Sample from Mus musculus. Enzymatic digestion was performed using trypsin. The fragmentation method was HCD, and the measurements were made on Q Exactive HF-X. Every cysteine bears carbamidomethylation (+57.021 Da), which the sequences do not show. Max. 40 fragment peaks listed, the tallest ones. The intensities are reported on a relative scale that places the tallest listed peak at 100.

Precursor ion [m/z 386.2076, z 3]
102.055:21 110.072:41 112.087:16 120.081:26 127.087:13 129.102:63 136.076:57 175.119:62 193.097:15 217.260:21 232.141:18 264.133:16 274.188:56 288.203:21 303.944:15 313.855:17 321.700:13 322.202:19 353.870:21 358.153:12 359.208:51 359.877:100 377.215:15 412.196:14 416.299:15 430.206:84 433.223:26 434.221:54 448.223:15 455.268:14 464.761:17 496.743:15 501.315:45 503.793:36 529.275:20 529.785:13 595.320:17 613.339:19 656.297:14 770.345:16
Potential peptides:
1. SREGPENIVR (0.99)
Mods: none | Calculated monoisotopic mass: 1155.5996 Da | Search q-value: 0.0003 | Observed mass: 1155.601 Da | Order not fixed by the main ion series: S1-G4
Fragment ions: [(430.206, "b4"), (175.119, "y1"), (274.188, "y2"), (501.315, "y4"), (102.055, "imm(E)"), (112.087, "imm(R-NH3)"), (770.345, "b7"), (264.133, "b5++"), (412.196, "b4-H2O"), (656.297, "b6")]